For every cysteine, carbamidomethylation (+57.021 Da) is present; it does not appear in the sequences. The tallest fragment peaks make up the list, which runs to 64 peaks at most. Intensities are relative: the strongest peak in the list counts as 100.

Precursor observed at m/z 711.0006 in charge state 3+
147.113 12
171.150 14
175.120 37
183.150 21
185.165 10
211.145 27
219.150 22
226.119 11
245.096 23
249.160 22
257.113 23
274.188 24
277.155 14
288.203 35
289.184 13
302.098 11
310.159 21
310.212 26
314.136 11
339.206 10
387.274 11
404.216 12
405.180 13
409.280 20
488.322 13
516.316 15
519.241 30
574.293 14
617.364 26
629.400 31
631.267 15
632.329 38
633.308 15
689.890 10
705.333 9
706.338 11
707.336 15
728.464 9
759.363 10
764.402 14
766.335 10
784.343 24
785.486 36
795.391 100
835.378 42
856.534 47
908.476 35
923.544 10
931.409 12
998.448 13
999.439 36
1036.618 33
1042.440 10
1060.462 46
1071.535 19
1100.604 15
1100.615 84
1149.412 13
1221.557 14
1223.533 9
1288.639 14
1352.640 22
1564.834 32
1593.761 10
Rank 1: DAS[Formyl]KPEAGFEYLYLDDAAK, probability 0.60; [Formyl]-DASKPEAGFEYLYLDDAAK, probability 0.20
Fragment annotation for the first candidate: 147.11 (y1); 289.18 (y3); 302.10 (b3); 404.22 (y4); 405.18 (internal EAGF); 519.24 (y5); 632.33 (y6); 705.33 (parent-17^3+); 766.34 (b8-18); 784.34 (b8); 795.39 (y7); 908.48 (y8); 931.41 (b9); 1042.44 (b10-18); 1060.46 (b10); 1071.54 (y9); 1223.53 (b11)

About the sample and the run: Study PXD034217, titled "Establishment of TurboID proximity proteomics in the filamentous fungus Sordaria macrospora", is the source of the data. Taxonomy: Sordaria macrospora. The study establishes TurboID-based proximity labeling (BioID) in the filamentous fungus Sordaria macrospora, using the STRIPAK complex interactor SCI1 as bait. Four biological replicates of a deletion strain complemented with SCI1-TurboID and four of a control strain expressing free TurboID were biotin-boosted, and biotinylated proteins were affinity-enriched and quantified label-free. Conditions of this sample: material: mycelium; medium: Sordaria Westergaard's medium with 50 nM biotin and 40 mg/L arginine; time: 4 days growth; treatment: biotin boost 10 µM, 30 min; extract: biotin affinity purification (Strep-Tactin). Protein digestion was performed with trypsin. MS used: Q Exactive HF. Charge deconvolution was applied to those fragments whose charge was readable.